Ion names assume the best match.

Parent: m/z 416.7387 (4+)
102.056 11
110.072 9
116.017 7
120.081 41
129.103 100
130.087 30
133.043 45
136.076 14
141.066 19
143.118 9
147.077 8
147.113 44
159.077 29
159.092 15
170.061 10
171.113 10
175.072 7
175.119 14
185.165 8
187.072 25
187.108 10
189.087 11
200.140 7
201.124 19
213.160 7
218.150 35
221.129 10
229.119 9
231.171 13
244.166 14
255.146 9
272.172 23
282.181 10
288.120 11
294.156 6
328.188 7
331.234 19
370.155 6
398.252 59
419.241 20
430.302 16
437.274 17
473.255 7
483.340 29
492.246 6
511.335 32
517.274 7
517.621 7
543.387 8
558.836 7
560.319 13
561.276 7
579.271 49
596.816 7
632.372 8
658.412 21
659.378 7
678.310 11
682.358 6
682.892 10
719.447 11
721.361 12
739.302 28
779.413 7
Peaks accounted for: 147.11 y1, 218.15 y2, 331.23 y3, 430.30 y4, 543.39 y5, 658.41 y6, 437.27 y8 2+, 558.84 y10 2+, 632.37 y11 2+, 682.89 y12 2+, 517.62 y14 3+, 171.11 b2, 561.28 b10 2+, 129.10 y1-H2O, 130.09 y1-NH3, 200.14 y2-H2O, 201.12 y2-NH3, 143.12 a2, 288.12 int GET, 328.19 int DIV, 492.25 int TFKD, 102.06 immonium E, 120.08 immonium F
Assignment: LGETFKDSKDIVIAK
Conf.: 99%
PTMs: none; Error: +3.9 ppm; Share of listed intensity explained: 41%; Bond coverage: 12 of 14; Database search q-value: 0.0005; Measured neutral mass: 1662.926 Da

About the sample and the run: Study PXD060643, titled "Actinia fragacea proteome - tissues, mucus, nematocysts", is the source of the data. Source organism: Actinia fragacea. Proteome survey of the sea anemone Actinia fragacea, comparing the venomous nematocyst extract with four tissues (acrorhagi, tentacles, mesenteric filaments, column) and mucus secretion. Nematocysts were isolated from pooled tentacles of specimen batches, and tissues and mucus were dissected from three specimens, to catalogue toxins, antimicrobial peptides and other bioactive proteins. Recorded for this sample: extract: SDT buffer protein extract, trypsin digest. Proteins were cut into peptides with trypsin. MS instrument: Q Exactive HF | fragmentation: HCD.